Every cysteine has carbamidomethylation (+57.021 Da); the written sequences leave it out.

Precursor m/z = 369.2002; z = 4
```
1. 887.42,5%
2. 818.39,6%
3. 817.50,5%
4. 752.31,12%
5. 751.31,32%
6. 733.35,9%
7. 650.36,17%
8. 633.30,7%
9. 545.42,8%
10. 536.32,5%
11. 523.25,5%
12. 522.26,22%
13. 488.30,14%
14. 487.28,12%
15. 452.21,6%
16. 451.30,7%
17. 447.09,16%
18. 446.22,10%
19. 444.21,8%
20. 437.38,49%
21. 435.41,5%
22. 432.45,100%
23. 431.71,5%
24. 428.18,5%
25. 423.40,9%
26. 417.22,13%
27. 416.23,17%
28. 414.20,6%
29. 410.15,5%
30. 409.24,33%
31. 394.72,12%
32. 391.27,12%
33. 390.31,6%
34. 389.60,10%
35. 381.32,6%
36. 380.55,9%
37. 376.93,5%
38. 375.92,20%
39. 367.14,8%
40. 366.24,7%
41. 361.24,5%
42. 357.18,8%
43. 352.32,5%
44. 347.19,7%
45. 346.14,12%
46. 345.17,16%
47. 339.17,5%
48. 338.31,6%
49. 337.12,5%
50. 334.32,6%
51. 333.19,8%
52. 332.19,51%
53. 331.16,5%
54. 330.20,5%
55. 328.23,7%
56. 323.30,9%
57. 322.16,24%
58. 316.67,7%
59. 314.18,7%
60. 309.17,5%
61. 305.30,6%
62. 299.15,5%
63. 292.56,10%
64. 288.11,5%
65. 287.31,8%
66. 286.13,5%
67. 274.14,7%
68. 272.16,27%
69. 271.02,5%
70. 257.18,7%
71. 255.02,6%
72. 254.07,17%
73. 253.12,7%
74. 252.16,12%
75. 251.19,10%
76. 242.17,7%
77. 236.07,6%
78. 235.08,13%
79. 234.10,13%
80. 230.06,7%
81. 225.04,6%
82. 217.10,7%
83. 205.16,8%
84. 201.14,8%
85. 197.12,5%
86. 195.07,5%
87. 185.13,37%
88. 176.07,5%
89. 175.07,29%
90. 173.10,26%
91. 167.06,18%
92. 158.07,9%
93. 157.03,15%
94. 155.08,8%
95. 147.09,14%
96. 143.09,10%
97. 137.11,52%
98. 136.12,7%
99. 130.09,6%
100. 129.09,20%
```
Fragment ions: 409.24 -> y_3; 522.26 -> y_4; 650.36 -> y_5; 751.31 -> y_6; 545.42 -> y_9++; 633.30 -> y_5-NH3; 157.03 -> a_2; 357.18 -> a_4; 167.06 -> b_2-H2O or y_1-H2O; 185.13 -> y_1 or b_2; 254.07 -> b_3-H2O or y_2-H2O; 272.16 -> y_2 or b_3; 410.15 -> y_3 M+1; 523.25 -> y_4 M+1; 752.31 -> y_6 M+1
Sequence: PSSLSDK[Label:13C(6)15N(2)]TQLHSR[Label:13C(6)15N(4)]
Match confidence: very strong, 98%
PTMs: a heavy SILAC label on K7 and a heavy SILAC label on R13
Elemental formula: C48[13C]12H102N14[15N]6O22
Backbone bonds with an ion: 5 of 12
Protein: Fermitin family homolog 3 (FERMT3, Q86UX7)
Position in protein: 216-228
Species: Homo sapiens
Observed mass: 1472.772 Da

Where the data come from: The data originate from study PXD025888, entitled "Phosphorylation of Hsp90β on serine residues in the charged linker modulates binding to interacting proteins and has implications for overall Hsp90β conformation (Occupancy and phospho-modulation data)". Sample source (organism): Homo sapiens. Analysis was carried out on Orbitrap Fusion. Fragment m/z values are accurate only to about 0.5.